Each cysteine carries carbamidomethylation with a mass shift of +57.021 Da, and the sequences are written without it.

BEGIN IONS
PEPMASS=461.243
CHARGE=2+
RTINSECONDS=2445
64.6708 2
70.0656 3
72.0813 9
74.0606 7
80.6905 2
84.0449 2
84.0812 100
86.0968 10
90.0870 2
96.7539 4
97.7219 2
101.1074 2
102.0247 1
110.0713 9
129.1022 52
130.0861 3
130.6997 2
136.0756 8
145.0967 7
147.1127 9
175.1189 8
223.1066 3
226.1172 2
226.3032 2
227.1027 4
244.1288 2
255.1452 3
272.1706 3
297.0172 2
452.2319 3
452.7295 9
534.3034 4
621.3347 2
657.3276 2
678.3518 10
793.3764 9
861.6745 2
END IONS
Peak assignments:
- 175.12: y1 +R
- 272.17: y2 +P
- 534.30: y4 +YV
- 621.33: y5 +S
- 678.35: y6 +G
- 793.38: y7 +D
- 244.13: b2 +KD
- 255.15: y2-NH3
- 226.12: b2-H2O
- 227.10: b2-NH3
- 101.11: a1
- 452.23: parent-H2O²⁺
- 452.73: parent-NH3²⁺
- 70.07: imm P
- 72.08: imm V
- 84.08: imm K-NH3
- 136.08: imm Y
Likeliest peptide: KDGSYVPR (confident)
Matched intensity: 60% | Bond coverage: 6 of 7 | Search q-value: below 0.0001 | From protein: RRM domain-containing protein (TRIADDRAFT_18899, B3RKP7) | Position in protein: 96-103 | Precursor neutral mass: 920.471 Da

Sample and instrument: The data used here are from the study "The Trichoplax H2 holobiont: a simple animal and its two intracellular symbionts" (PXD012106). The specimen is from Trichoplax sp. H2. Experimental condition: material: whole animals. The proteins had been digested by trypsin. MS/MS on Q Exactive, fragmentation by HCD.